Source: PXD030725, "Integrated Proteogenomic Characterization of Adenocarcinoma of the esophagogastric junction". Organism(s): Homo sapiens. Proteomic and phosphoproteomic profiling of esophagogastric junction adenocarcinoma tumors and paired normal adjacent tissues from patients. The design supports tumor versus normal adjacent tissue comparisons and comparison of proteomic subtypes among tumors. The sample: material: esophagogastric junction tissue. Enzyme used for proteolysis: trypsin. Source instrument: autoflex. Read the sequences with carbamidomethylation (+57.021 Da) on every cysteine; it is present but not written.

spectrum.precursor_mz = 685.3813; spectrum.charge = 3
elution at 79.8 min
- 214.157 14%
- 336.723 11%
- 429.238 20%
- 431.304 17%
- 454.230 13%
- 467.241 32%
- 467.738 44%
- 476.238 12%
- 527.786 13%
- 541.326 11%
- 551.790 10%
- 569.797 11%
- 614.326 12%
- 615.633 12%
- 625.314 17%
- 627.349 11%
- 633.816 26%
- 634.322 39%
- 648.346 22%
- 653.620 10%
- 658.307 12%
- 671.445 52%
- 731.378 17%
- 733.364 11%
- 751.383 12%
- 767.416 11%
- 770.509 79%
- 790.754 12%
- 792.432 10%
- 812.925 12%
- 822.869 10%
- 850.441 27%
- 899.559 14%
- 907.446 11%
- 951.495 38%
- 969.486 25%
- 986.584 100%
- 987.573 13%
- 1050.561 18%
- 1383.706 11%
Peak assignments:
  671.45 y6
  770.51 y7
  899.56 y8
  986.58 y9
  767.42 b7
  969.49 b9
  1383.71 b13
  812.93 b15^2
  541.33 y5-NH3
  648.35 b6-H2O
  850.44 b8-H2O
  951.50 b9-H2O
  1050.56 b10-H2O
  569.80 b11-NH3^2
  633.82 b12-H2O^2
  634.32 b12-NH3^2
  214.16 a2
Possible identities:
1. QLHISSTTTVSEVIQGLLK (prob. 0.90)
Molecular formula: C90H156N24O30; Monoisotopic mass: 2053.1419 Da; Error: -9.7 ppm; Matched intensity: 60%; Bond coverage: 7 of 18; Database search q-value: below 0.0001; Protein's organism: Homo sapiens; Observed mass: 2053.122 Da; Residues whose order the peaks leave open: Q1-T7, I14-Q15, G16-K19